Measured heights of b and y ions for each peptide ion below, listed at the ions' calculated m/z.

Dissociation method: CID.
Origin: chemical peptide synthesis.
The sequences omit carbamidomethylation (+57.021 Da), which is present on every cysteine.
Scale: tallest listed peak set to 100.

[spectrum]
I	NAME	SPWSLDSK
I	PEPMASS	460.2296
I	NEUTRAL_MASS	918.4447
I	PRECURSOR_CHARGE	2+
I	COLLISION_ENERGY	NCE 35
# mass/charge Int. label
147.113 2 y1+
185.092 14 b2+
234.145 79 y2+
349.172 8 y3+
368.187 56 y6++
371.171 16 b3+
416.714 53 y7++
549.288 38 y5+
571.287 3 b5+
686.314 100 b6+
735.367 66 y6+
773.346 1 b7+
832.420 1 y7+

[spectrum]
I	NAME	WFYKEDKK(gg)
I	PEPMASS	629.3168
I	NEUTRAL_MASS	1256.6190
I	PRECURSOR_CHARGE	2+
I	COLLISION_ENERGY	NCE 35
# mass/charge Int. label
261.156 33 y1+
317.164 6 y4++
334.155 28 b2+
381.211 3 y5++
389.251 25 y2+
462.743 29 y6++
497.218 14 b3+
499.243 1 b7++
504.278 23 y3+
536.277 35 y7++
633.320 6 y4+
754.356 12 b5+
761.415 44 y5+
869.383 25 b6+
924.479 100 y6+
997.478 23 b7+
1071.547 8 y7+

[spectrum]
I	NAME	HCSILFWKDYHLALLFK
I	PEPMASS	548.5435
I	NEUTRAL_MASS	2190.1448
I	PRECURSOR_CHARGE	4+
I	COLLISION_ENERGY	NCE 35
# mass/charge Int. label
260.678 2 y4++
294.181 4 y2+
298.097 4 b2+
352.739 2 y6++
379.686 1 b6++
385.129 3 b3+
407.265 5 y3+
416.576 3 y10+++
421.268 5 y7++
472.726 6 b7++
478.603 5 y11+++
496.568 20 b11+++
498.213 10 b4+
502.800 100 y8++
520.349 14 y4+
527.626 9 y12+++
534.263 17 b12+++
536.773 4 b8++
557.942 5 b13+++
560.313 2 y9++
565.320 2 y13+++
591.386 18 y5+
594.287 83 b9++
595.636 21 b14+++
603.015 3 y14+++
611.297 11 b5+
624.361 12 y10++
632.026 8 y15+++
633.331 3 b15+++
675.819 3 b10++
685.369 13 y16+++
704.471 17 y6+
717.401 45 y11++
744.348 20 b11++
758.365 9 b6+
790.935 12 y12++
836.409 3 b13++
841.529 1 y7+
847.477 2 y13++
892.951 2 b14++
944.445 3 b7+
949.493 4 b15++
1119.620 1 y9+